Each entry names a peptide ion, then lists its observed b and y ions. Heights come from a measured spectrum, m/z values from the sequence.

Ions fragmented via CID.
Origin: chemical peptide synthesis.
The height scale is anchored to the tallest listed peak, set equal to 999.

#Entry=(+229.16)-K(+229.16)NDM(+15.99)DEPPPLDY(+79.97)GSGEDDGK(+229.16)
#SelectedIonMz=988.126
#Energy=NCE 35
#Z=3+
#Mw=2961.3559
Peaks
351.239 / 20 <b2(2+)>
376.276 / 110 <y1>
408.753 / 210 <b3(2+)>
425.211 / 10 <y6(2+)>
433.297 / 290 <y2>
468.727 / 20 <y7(2+)>
482.270 / 20 <b4(2+)>
497.238 / 20 <y8(2+)>
539.784 / 200 <b5(2+)>
548.324 / 70 <y3>
587.428 / 90 <b1>
604.305 / 490 <b6(2+)>
618.753 / 20 <y9(2+)>
652.831 / 130 <b7(2+)>
663.351 / 130 <y4>
676.266 / 20 <y10(2+)>
701.471 / 80 <b2>
732.808 / 30 <y11(2+)>
749.884 / 40 <b9(2+)>
781.335 / 40 <y12(2+)>
792.394 / 60 <y5>
806.426 / 50 <b10(2+)>
816.498 / 180 <b3>
829.861 / 140 <y13(2+)>
849.415 / 110 <y6>
863.940 / 420 <b11(2+)>
878.387 / 999 <y14(2+)>
936.447 / 200 <y7>
942.909 / 120 <y15(2+)>
963.533 / 40 <b4>
993.469 / 40 <y8>
1000.422 / 20 <y16(2+)>
1013.965 / 20 <b13(2+)>
1057.481 / 20 <b14(2+)>
1073.940 / 50 <y17(2+)>
1078.560 / 190 <b5>
1085.992 / 40 <b15(2+)>
1131.453 / 40 <y18(2+)>
1150.513 / 50 <b16(2+)>
1207.603 / 450 <b6>
1236.498 / 210 <y9>
1265.540 / 40 <b18(2+)>
1294.051 / 30 <b19(2+)>
1304.656 / 50 <b7>
1351.525 / 100 <y10>
1401.708 / 60 <b8>
1464.609 / 20 <y11>
1561.662 / 50 <y12>
1611.845 / 20 <b10>
1658.715 / 50 <y13>
1755.768 / 90 <y14>
1884.810 / 20 <y15>

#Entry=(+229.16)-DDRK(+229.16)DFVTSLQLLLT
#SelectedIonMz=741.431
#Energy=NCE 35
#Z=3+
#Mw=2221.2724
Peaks
345.197 / 54 <b1>
460.224 / 27 <b2>
544.809 / 135 <b5(2+)>
667.877 / 27 <b7(2+)>
718.401 / 54 <b8(2+)>
818.459 / 54 <b10(2+)>
882.488 / 432 <b11(2+)>
939.030 / 783 <b12(2+)>
939.549 / 216 <y14(2+)>
995.572 / 999 <b13(2+)>
1052.114 / 81 <b14(2+)>

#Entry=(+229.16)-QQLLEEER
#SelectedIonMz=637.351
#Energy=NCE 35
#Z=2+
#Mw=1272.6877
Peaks
304.162 / 679 <y2>
358.229 / 210 <b1>
433.204 / 400 <y3>
458.740 / 30 <y7(2+)>
486.287 / 260 <b2>
562.247 / 70 <y4>
599.371 / 380 <b3>
675.331 / 150 <y5>
712.456 / 440 <b4>
788.415 / 170 <y6>
841.498 / 799 <b5>
916.473 / 200 <y7>
970.541 / 999 <b6>
1099.583 / 589 <b7>

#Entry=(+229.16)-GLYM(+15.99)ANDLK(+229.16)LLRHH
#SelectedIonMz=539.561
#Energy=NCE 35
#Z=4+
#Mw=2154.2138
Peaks
156.077 / 35 <y1>
287.192 / 35 <b1>
382.587 / 140 <y7(3+)>
400.276 / 70 <b2>
449.237 / 53 <y3>
458.944 / 53 <y9(3+)>
482.623 / 105 <y10(3+)>
516.835 / 140 <y6(2+)>
531.635 / 70 <y11(3+)>
562.321 / 123 <y4>
563.339 / 315 <b3>
573.377 / 123 <y7(2+)>
585.989 / 35 <y12(3+)>
621.702 / 210 <b12(3+)>
630.891 / 280 <y8(2+)>
667.389 / 999 <b13(3+)>
675.405 / 105 <y5>
687.912 / 333 <y9(2+)>
710.374 / 158 <b4>
723.431 / 350 <y10(2+)>
740.915 / 53 <b9(2+)>
781.412 / 53 <b5>
797.457 / 53 <b10(2+)>
1010.481 / 53 <b7>

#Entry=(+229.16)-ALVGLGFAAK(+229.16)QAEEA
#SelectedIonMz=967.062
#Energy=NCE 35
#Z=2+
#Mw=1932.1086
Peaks
301.207 / 130 <b1>
414.291 / 350 <b2>
513.360 / 360 <b3>
570.381 / 330 <b4>
682.375 / 20 <y11(2+)>
683.465 / 300 <b5>
693.947 / 350 <b10(2+)>
710.885 / 10 <y12(2+)>
740.487 / 220 <b6>
757.977 / 490 <b11(2+)>
760.420 / 20 <y13(2+)>
793.495 / 390 <b12(2+)>
816.962 / 20 <y14(2+)>
858.016 / 999 <b13(2+)>
887.555 / 350 <b7>
904.494 / 250 <y6>
922.538 / 659 <b14(2+)>
975.531 / 160 <y7>
1029.629 / 140 <b9>
1046.568 / 260 <y8>
1193.636 / 150 <y9>
1250.658 / 490 <y10>
1363.742 / 100 <y11>
1386.887 / 60 <b10>
1420.763 / 509 <y12>
1519.832 / 180 <y13>
1632.916 / 100 <y14>

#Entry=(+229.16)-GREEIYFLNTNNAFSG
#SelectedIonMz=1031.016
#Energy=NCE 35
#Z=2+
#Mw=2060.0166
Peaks
443.293 / 30 <b2>
572.335 / 60 <b3>
619.343 / 30 <b8(2+)>
676.364 / 60 <b9(2+)>
701.378 / 140 <b4>
710.310 / 20 <y7>
726.888 / 40 <b10(2+)>
783.909 / 200 <b11(2+)>
814.462 / 150 <b5>
824.353 / 50 <y8>
840.931 / 869 <b12(2+)>
876.449 / 999 <b13(2+)>
887.923 / 20 <y15(2+)>
937.437 / 30 <y9>
949.984 / 400 <b14(2+)>
977.525 / 210 <b6>
993.500 / 160 <b15(2+)>
1084.506 / 10 <y10>
1124.594 / 200 <b7>
1237.678 / 270 <b8>
1247.569 / 20 <y11>
1351.721 / 140 <b9>
1452.768 / 50 <b10>
1566.811 / 40 <b11>
1680.854 / 20 <b12>
1751.891 / 20 <b13>